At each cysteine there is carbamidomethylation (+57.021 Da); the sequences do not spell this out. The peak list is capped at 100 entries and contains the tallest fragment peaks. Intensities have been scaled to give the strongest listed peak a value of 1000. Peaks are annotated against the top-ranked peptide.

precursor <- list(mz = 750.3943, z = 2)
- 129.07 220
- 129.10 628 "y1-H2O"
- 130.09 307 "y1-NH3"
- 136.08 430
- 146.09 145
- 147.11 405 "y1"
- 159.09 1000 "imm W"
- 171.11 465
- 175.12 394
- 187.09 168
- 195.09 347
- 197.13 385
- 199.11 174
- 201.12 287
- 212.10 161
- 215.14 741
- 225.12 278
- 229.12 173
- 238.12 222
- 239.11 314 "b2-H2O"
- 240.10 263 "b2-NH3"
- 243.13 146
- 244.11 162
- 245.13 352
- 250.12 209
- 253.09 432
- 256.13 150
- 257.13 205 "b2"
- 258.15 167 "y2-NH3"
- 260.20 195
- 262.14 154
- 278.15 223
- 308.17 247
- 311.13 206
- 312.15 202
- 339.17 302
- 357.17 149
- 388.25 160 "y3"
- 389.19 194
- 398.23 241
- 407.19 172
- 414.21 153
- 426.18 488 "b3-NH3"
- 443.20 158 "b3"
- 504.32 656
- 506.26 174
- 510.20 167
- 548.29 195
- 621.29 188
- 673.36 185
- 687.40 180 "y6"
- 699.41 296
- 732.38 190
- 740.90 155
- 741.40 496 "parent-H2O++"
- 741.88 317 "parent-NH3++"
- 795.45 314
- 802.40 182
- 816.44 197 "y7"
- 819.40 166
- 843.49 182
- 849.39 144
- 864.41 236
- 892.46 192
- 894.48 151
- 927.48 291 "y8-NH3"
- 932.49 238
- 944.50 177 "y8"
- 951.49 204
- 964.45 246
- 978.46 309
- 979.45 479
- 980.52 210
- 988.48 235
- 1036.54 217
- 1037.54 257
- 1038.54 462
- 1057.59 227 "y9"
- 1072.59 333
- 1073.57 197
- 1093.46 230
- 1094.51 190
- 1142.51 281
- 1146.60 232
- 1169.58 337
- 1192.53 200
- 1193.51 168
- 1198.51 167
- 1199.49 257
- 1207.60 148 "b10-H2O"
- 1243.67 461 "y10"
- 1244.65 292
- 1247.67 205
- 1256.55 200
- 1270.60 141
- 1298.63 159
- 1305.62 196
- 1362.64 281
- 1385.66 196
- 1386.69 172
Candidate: QQWLQEGLELQK (confidence 0.99)
Theoretical neutral mass: 1498.7780 Da; Precursor error: -2.6 ppm; Explained intensity: 25%; Bonds covered: 7 of 11; Protein's organism: Homo sapiens; Neutral mass: 1498.774 Da

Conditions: Biological source: Homo sapiens. The peptides come from proteins digested with trypsin. Mass spectrometer used: Orbitrap Fusion Lumos.